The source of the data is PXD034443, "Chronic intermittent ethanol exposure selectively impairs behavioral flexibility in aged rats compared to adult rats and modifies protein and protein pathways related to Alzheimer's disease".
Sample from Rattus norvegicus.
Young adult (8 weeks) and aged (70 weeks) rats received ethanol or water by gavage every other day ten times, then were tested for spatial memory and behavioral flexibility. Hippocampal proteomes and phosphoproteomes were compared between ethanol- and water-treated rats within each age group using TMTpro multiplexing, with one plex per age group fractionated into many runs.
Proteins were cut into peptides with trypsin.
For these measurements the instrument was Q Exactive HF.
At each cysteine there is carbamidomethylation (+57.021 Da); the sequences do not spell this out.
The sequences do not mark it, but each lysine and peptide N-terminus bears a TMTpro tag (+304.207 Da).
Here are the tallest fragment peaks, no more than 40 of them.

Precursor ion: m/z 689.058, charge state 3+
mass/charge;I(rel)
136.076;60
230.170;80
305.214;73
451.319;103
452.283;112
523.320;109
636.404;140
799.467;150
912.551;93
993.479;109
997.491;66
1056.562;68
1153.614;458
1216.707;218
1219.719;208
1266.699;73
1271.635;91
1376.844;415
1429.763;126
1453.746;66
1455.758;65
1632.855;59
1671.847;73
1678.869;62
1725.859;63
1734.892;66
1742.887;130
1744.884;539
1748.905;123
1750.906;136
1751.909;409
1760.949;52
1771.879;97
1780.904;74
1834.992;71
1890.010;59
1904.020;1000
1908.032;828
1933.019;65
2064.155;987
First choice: FAIYLPPQAESAK with a sodium ion in place of a proton (+21.982 Da); the site is not settled (prob. 0.90)
Source protein: S-formylglutathione hydrolase (Esd, B0BNE5); Position in protein: 32-44; Organism: Rattus norvegicus
Explained peaks: y8 = 1153.614; b8-H2O = 1216.707; b4 = 799.467; b3 = 636.404; y10 = 1429.763; b1 = 452.283; b2 = 523.320; y1 = 451.319; b5 = 912.551; tag ion = 305.214; y9 = 1266.699; y7 = 1056.562; Y immonium = 136.076